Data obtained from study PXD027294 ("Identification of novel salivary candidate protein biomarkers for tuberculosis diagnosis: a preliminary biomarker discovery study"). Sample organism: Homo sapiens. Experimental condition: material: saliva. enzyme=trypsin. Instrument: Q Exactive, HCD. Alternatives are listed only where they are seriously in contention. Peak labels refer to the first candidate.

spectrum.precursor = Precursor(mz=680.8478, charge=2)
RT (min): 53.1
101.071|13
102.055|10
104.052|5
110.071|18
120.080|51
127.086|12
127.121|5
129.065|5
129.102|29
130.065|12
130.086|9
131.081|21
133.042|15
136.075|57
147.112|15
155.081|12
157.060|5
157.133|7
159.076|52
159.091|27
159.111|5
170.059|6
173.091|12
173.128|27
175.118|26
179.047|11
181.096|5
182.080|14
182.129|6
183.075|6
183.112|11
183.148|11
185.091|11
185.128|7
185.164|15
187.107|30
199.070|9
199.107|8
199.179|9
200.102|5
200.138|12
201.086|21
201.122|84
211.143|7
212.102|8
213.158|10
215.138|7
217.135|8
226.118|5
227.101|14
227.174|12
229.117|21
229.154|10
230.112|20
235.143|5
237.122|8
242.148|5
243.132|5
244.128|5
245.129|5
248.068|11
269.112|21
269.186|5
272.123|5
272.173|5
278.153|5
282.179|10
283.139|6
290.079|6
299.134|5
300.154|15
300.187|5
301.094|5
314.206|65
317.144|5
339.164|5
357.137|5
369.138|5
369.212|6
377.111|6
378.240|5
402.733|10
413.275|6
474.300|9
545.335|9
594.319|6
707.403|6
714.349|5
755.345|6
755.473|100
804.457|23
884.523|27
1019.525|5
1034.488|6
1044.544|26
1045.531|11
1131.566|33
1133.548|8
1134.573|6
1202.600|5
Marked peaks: y1+ +R 175.118 | y4+ +SVL 474.300 | y5+ +A 545.335 | y7+ +PL 755.473 | y7++ 378.240 | y8+ +E 884.523 | y9+ +C[+57.0215] 1044.544 | y10+ +S 1131.566 | b2+ +SA 159.076 | b3+ +A 230.112 | b4+ +S 317.144 | b3-H2O+ 212.102 | b4-H2O+ 299.134 | a2+ 131.081 | PLA internal 282.179 | SVL internal 300.187 | PLAS internal 369.212 | SC[+57.0215]E internal 377.111 | Imm-E 102.055 | Imm-C(cam) 133.042
Peptide call: SAASC[+57.0215]EPLASVLR (almost certain)
Calculated monoisotopic mass: 1359.6816 Da
Precursor mass error: -0.4 ppm
Explained intensity: 28%
Bonds covered: 8 of 12
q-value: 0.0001
Protein match: Ribonuclease inhibitor (RNH1, P13489)
Taxon: Homo sapiens
Measured neutral mass: 1359.681 Da